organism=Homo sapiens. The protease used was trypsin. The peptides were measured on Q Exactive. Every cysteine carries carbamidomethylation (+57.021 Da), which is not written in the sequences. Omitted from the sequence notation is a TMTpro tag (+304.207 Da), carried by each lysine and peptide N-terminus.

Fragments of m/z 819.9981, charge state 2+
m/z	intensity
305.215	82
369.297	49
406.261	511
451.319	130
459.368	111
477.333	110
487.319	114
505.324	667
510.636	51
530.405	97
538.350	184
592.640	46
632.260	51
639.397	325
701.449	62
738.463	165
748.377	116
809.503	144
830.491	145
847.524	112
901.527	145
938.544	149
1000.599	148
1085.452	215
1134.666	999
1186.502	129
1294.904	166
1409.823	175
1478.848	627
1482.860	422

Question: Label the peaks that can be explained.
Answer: {"451.319": "y1", "538.350": "y2", "639.397": "y3", "738.463": "y4", "809.503": "y5", "938.544": "y6", "1134.666": "y8", "406.261": "b1", "505.324": "b2", "701.449": "b4", "830.491": "b5", "901.527": "b6", "1000.599": "b7", "487.319": "b2-H2O", "477.333": "a2", "305.215": "tag ion"}

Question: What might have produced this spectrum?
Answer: TVPVEAVTSK
Match confidence: 0.99

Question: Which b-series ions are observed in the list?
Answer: b1, b2, b4, b5, b6 and b7.

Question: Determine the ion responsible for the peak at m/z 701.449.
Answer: m/z 701.449 is assigned as b4, that is, the first 4 residues (TVPV), charge 1+.

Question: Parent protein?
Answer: Src substrate cortactin (CTTN, Q14247), residues 337 to 346.